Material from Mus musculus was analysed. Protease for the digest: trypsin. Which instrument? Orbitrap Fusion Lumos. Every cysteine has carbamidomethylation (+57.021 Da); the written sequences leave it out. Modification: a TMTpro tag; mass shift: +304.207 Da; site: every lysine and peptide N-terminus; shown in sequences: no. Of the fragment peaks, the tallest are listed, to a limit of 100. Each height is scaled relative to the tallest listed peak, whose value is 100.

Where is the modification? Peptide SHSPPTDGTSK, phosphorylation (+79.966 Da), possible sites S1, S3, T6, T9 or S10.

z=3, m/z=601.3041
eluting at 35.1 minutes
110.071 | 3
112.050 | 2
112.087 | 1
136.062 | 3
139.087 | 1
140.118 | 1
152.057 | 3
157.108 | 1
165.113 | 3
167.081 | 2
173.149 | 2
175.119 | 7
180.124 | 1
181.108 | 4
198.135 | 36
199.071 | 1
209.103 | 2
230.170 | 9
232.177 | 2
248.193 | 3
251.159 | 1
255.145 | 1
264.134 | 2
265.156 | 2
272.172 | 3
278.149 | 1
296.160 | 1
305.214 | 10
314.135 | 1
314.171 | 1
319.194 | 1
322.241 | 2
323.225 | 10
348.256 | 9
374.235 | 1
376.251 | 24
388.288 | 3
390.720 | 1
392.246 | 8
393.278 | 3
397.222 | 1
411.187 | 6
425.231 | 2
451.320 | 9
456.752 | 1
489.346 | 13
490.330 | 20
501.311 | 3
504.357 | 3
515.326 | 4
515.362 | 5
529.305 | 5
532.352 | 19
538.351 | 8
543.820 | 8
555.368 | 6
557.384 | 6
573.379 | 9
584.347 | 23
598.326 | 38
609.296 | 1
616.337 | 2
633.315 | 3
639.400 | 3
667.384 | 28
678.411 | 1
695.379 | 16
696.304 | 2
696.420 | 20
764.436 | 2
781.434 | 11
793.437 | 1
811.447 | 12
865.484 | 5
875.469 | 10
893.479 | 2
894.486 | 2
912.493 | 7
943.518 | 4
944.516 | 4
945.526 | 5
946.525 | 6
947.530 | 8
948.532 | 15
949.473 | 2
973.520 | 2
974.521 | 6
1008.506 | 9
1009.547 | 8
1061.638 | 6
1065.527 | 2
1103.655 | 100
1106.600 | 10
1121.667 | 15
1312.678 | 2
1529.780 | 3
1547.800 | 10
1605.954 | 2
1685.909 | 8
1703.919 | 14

The signal assigned to b2++ at 265.156, b1 at 392.246 and b2 at 529.305 is compatible with S3 and not with S1. Looking at y6 at 912.493, y7 at 1009.547 and y8 at 1106.600, the match is with S3, not with T6. A modification at S3 accounts for y4 at 696.420, y5 at 811.447 and y8 at 1106.600, whereas one at T9 does not. Result: site S3, SHS[+79.9663]PPTDGTSK.

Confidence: 0.99
Peak labels:
451.320  y1
538.351  y2
639.400  y3
696.420  y4
811.447  y5
912.493  y6
456.752  y6++
1009.547  y7
1106.600  y8
392.246  b1
529.305  b2
265.156  b2++
696.304  b3
678.411  y4-H2O
793.437  y5-H2O
397.222  y5-H2O++
894.486  y6-H2O
1312.678  y10-H3PO4
598.326  b3-H3PO4
695.379  b4-H3PO4
893.479  b6-H3PO4
1008.506  b7-H3PO4
1065.527  b8-H3PO4
501.311  a2
278.149  internal PPT-H2O
296.160  internal PPT
314.135  internal PTD
411.187  internal PPTD
110.071  imm(H)
305.214  intact tag